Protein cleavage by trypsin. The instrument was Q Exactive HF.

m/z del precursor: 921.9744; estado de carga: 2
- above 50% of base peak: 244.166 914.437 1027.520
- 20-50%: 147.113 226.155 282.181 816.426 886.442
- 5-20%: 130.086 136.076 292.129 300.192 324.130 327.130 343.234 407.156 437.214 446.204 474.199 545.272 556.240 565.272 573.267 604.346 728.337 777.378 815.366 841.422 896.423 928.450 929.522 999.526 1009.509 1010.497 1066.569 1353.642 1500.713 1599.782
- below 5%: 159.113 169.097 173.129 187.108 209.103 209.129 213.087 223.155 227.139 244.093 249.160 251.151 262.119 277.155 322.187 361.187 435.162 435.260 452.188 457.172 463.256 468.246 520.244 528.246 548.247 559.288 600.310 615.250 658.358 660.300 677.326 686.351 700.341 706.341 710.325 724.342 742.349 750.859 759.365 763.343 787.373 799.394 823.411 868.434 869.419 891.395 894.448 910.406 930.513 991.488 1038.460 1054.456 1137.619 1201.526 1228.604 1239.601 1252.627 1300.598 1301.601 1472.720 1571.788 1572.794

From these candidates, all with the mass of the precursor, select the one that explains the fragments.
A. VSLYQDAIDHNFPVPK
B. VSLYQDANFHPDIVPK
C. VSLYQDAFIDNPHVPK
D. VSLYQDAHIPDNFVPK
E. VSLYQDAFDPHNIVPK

D: VSLYQDAHIPDNFVPK. b and y ions matched in the spectrum: 14 for A, 14 for B, 14 for C, 20 for D and 14 for E.

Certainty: 99%
Matched peaks:
y1-NH3 130.086
immonium Y 136.076
y1 147.113
a2 159.113
b2-H2O 169.097
b2 187.108
internal AH 209.103
internal PD 213.087
internal HI-CO 223.155
y2-H2O 226.155
y2-NH3 227.139
internal QD 244.093
y2 244.166
internal LY-CO 249.160
internal HI 251.151
internal NF 262.119
internal LY 277.155
b3-H2O 282.181
internal YQ 292.129
b3 300.192
internal AHI 322.187
internal DAH 324.130
internal PDN 327.130
y3 343.234
internal NFV 361.187
internal YQD 407.156
a4 435.260
internal DAHI 437.214
internal QDAH 452.188
b4 463.256
internal PDNF 474.199
internal LYQD 520.244
internal PDNFV 573.267
y5 604.346
b12^2+ 677.326
b6 706.341
b13-NH3^2+ 742.349
b13^2+ 750.859
b7-H2O 759.365
b7 777.378
y7-NH3 799.394
y7 816.426
a8 886.442
b8-H2O 896.423
b8 914.437
a9 999.526
b9-H2O 1009.509
b9-NH3 1010.497
b9 1027.520
y9 1066.569
b11 1239.601
y11 1252.627
b12 1353.642
a13 1472.720
b13 1500.713
a14 1571.788
a14 M+1 1572.794
b14 1599.782